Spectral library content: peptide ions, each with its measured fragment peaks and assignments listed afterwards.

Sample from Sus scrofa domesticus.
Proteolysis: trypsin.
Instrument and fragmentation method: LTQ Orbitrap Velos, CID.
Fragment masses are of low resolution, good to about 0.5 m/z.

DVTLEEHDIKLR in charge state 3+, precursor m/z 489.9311
[175.20,1]
[187.05,13] "a(2)"
[215.10,4] "b(2)"
[265.38,3] "y(4)++"
[288.28,2]
[298.23,1]
[303.32,1]
[315.29,1]
[316.30,1]
[373.31,1]
[388.05,1]
[389.39,3]
[391.31,2]
[393.45,2]
[402.21,5]
[411.25,1]
[412.67,4]
[416.36,2]
[418.74,13] "y(10)+++"
[419.97,2]
[434.43,1]
[435.32,4]
[436.35,2]
[437.33,1]
[443.36,1]
[445.63,3]
[446.60,2]
[450.58,1]
[451.74,3] "y(11)+++"
[454.28,2]
[455.05,2]
[456.15,3]
[457.44,3]
[459.37,2]
[460.39,1]
[461.63,2]
[462.56,2]
[463.65,3]
[503.02,1]
[511.47,4]
[516.01,4]
[516.91,2]
[520.38,10] "y(8)++"
[529.40,1]
[571.31,4]
[576.88,19] "y(9)++"
[581.32,1]
[618.51,3] "y(10)-H2O++"
[627.50,100] "y(10)++"
[628.39,4]
[645.48,3]
[646.40,3]
[663.58,1]
[673.32,2]
[682.16,1]
[776.32,1]
[777.37,3]
[778.53,1]
[939.45,1]
Assignment confidence: confident

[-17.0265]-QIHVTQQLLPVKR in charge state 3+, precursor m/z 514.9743
[175.15,51] "y(1)"
[250.17,39]
[306.78,12]
[324.03,14]
[337.04,21]
[345.78,44] "b(6)++"
[354.25,25]
[362.31,38] "b(3)"
[383.39,15]
[392.48,17]
[401.42,19]
[402.41,21] "y(3)"
[409.79,83] "b(7)++"
[416.35,14]
[418.69,12]
[422.72,59]
[423.37,19]
[428.95,15]
[433.52,20]
[434.37,10]
[440.35,32] "y(11)+++"
[441.11,10]
[442.11,11]
[443.35,13] "b(4)-H2O"
[444.27,11]
[450.99,10]
[452.39,11]
[461.43,33] "b(4)"
[462.80,14]
[465.95,39]
[470.36,12]
[473.82,10]
[477.03,12]
[479.39,13]
[480.43,12]
[481.57,14]
[482.46,31]
[483.51,12]
[484.45,14]
[487.22,10]
[488.05,10]
[542.01,100] "y(9)++"
[542.90,10]
[558.67,17]
[562.34,10] "b(5)"
[571.74,10] "b(10)++"
[591.68,42] "y(10)++"
[602.55,11]
[612.53,65] "y(5)"
[613.43,33] "y(5) isotope"
[614.45,13]
[615.26,11]
[666.36,10]
[673.11,10]
[690.45,24] "b(6)"
[701.20,10]
[707.56,13]
[715.54,27]
[725.67,25] "y(6)"
[818.51,91] "b(7)"
[819.52,40] "b(7) isotope"
[844.70,10]
[931.73,62] "b(8)"
[932.69,23] "b(8) isotope"
Assignment confidence: confident

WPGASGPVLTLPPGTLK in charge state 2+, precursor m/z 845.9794
[324.38,4]
[341.31,3] "b(3)"
[369.37,3]
[412.25,3] "b(4)"
[438.39,3]
[454.34,3]
[468.38,3]
[482.23,3] "b(5)-NH3"
[484.28,13]
[485.27,3]
[515.37,10] "y(5)"
[516.29,2] "y(5) isotope"
[538.43,5] "b(6)-H2O"
[539.40,4]
[546.07,3]
[566.34,3]
[576.43,3]
[594.34,21] "y(6)-H2O"
[595.39,9]
[612.42,100] "y(6)"
[613.43,19] "y(6) isotope"
[650.53,3]
[667.34,5]
[668.43,4]
[679.46,6]
[707.58,5] "y(7)-H2O"
[717.69,3]
[725.53,10] "y(7)"
[735.26,4]
[743.93,3]
[744.59,4]
[752.37,3] "b(8)"
[753.22,24] "y(16)++"
[762.54,5]
[775.40,2]
[793.14,3]
[849.54,2]
[865.57,3] "b(9)"
[893.71,5]
[914.63,3]
[915.57,7]
[916.62,3]
[939.65,10] "y(9)"
[940.70,9]
[949.48,4]
[966.55,3] "b(10)"
[967.90,2]
[1043.63,3]
[1051.65,3] "a(11)"
[1061.58,10] "b(11)-H2O"
[1062.53,5] "b(11)-H2O isotope"
[1079.58,14] "b(11)"
[1080.70,6] "b(11) isotope"
[1135.74,19] "y(11)"
[1136.73,9] "y(11) isotope"
[1192.80,15] "y(12)"
[1193.79,7] "y(12) isotope"
[1261.93,2]
[1279.85,19] "y(13)"
[1280.98,5] "y(13) isotope"
[1350.96,2] "y(14)"
[1407.94,9] "y(15)"
[1409.02,3] "y(15) isotope"
[1546.05,4]
Assignment confidence: confident

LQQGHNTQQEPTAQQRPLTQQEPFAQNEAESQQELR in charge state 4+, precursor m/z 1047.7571
[545.30,7]
[677.36,4]
[681.38,8]
[760.56,22] "y(6)"
[789.12,5]
[806.58,6]
[815.50,5]
[823.99,5] "y(14)++"
[845.97,7]
[869.57,5]
[889.50,9] "y(7)"
[923.50,19] "b(16)++"
[924.40,6]
[929.39,6]
[947.10,6]
[953.34,7]
[960.51,18] "y(8)"
[961.55,6] "y(8) isotope"
[986.73,4]
[1070.44,5]
[1076.88,8]
[1077.57,8]
[1079.18,7] "b(19)++"
[1089.49,4] "y(9)"
[1094.77,10] "y(28)+++ or b(29)-H2O+++"
[1132.17,5]
[1138.02,19]
[1143.46,20] "b(20)++"
[1144.19,5]
[1149.04,5]
[1164.59,18] "b(10)"
[1166.65,15]
[1167.54,5]
[1172.58,8]
[1178.62,5]
[1198.48,5]
[1203.82,13]
[1208.03,6]
[1209.60,6]
[1211.52,6]
[1215.84,21]
[1229.78,5]
[1246.48,8]
[1266.22,4]
[1271.95,100] "b(22)++"
[1272.77,5]
[1290.18,5]
[1301.36,13] "b(34)+++"
[1307.71,6]
[1323.79,5]
[1331.67,11] "y(11)"
[1333.22,20]
[1339.29,19]
[1378.46,12] "y(23)++"
[1394.14,10] "b(24)++"
[1430.00,8]
[1430.95,6]
[1493.42,8] "b(26)++"
[1494.52,6]
[1512.95,7] "y(26)++"
[1521.76,4]
[1541.22,4]
[1613.40,5]
[1641.34,8]
Assignment confidence: confident

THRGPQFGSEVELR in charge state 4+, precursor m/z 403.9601
[120.11,1]
[136.10,2]
[175.15,3] "y(1)"
[183.11,1]
[200.25,2]
[240.87,4]
[258.85,5] "y(4)++"
[261.46,1]
[270.19,1]
[275.43,1]
[276.30,1]
[284.29,2]
[288.27,10] "y(2)"
[311.30,1]
[312.24,1]
[322.31,4]
[333.26,11]
[334.38,2]
[339.46,1]
[342.80,2]
[351.76,10]
[356.75,5]
[357.39,2]
[360.69,8]
[361.59,1]
[365.87,3]
[366.66,2]
[367.75,2]
[374.50,2]
[378.37,6]
[379.56,1]
[412.97,1]
[416.23,3]
[417.31,33] "y(3)"
[418.24,4] "y(3) isotope"
[425.32,4]
[430.40,1]
[439.43,1]
[441.24,4] "b(8)++"
[441.88,2]
[442.67,3]
[467.63,2]
[475.72,6]
[476.38,2]
[480.33,10] "b(13)+++"
[481.37,2]
[484.90,9] "b(9)++"
[493.58,1]
[496.67,2]
[497.97,2]
[500.83,2]
[516.37,6] "y(4)"
[532.13,1]
[540.39,6]
[549.38,100] "b(5) or b(10)++"
[550.34,4]
[567.44,3]
[580.88,1]
[589.98,3]
[599.02,16] "b(11)++"
[643.41,3]
[730.55,2]
Assignment confidence: confident